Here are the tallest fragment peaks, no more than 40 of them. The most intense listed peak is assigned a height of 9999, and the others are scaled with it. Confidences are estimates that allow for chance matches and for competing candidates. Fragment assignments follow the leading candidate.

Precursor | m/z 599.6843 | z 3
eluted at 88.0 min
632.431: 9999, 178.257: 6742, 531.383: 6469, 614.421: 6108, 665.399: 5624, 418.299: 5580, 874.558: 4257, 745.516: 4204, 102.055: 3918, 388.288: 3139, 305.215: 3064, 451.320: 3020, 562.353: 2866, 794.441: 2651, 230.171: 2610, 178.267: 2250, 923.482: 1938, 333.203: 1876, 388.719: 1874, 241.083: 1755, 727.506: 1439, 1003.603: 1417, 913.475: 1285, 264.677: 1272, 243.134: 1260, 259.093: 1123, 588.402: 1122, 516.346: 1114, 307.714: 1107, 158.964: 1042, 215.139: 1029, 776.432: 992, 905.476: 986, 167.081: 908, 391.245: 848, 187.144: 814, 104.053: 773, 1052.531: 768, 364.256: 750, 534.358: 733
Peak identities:
- 451.32: y(1) +K(tmtpro)
- 534.36: y(2) +T(-h2o)
- 665.40: y(3) +M
- 333.20: y(3)²⁺
- 794.44: y(4) +E
- 923.48: y(5) +E
- 1052.53: y(6) +E
- 418.30: b(1) +(tmtpro)-L
- 531.38: b(2) +I
- 632.43: b(3) +T
- 745.52: b(4) +L
- 874.56: b(5) +E
- 1003.60: b(6) +E
- 516.35: y(2)-H2O
- 776.43: y(4)-H2O
- 388.72: y(4)-H2O²⁺
- 905.48: y(5)-H2O
- 614.42: b(3)-H2O
- 727.51: b(4)-H2O
- 187.14: IT-CO internal
- 215.14: IT internal
- 241.08: EE-H2O internal
- 243.13: LE internal
- 259.09: EE internal
- 102.06: Imm-E
- 104.05: Imm-M
- 305.22: intact tag
Peptide call: (tmtpro)-LITLEEEMT(-h2o)K(tmtpro)
How sure: 0.90
PTMs: a TMTpro tag on the N-terminus, dehydration on T9 and a TMTpro tag on K10
Calculated monoisotopic mass: 1796.0251 Da
Precursor mass error: +3.3 ppm
Explained intensity: 74%
Bond coverage: 9 of 9
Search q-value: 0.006
Precursor neutral mass: 1796.031 Da

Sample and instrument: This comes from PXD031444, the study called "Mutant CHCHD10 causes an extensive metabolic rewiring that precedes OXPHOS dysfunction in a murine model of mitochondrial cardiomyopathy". Sample: Mus musculus. The sample: material: heart. Proteins were cut into peptides with trypsin. Measured on Orbitrap Fusion Lumos (HCD).